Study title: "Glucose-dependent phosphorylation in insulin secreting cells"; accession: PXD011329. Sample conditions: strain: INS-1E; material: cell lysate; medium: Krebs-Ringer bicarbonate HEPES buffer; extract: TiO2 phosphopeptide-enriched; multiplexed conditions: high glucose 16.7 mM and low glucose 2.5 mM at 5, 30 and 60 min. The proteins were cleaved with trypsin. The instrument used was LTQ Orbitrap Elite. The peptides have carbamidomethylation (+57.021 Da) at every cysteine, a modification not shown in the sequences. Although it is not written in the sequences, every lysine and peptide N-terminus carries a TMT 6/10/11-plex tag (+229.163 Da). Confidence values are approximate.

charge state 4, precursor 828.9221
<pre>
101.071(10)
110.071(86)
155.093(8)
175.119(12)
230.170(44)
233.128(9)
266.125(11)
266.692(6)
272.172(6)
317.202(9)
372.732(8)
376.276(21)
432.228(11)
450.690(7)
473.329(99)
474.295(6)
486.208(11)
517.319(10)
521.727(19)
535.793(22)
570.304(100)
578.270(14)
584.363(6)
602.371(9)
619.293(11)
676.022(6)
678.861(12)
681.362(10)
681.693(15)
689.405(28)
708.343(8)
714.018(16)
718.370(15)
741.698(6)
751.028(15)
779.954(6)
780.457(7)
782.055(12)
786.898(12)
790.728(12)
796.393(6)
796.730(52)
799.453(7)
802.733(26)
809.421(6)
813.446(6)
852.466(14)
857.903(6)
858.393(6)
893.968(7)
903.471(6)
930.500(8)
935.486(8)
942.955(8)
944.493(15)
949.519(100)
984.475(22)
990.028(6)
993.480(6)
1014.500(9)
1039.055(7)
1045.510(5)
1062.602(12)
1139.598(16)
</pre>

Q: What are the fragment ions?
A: y1 +K 376.276, y2 +P 473.329, y3 +E 602.371, y4 +S 689.405, y5 +Y 852.466, y6 +P 949.519, y7 +L 1062.602, y16++ 990.028, b1 +S 317.202, b3 +LS 517.319, b6 +PQG 799.453, b8++ +RD 535.793, b9++ +S[+79.9663] 619.293, b14++ 857.903, b16++ +LG 942.955, b17++ +T 993.480, b18+++ +H 708.343, b19+++ +Q 751.028, y3-H2O 584.363, b9-H3PO4 1139.598, b9-H3PO4++ 570.304, b16-H3PO4++ 893.968, b17-H3PO4++ 944.493, b17-H2O++ 984.475, int. HQ 266.125, Q immonium 101.071, H immonium 110.071, tag ion 230.170

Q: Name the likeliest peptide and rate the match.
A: SLSPQGRDS[+79.9663]PPPEGLGTHQLPYSEPK
Confidence: almost certain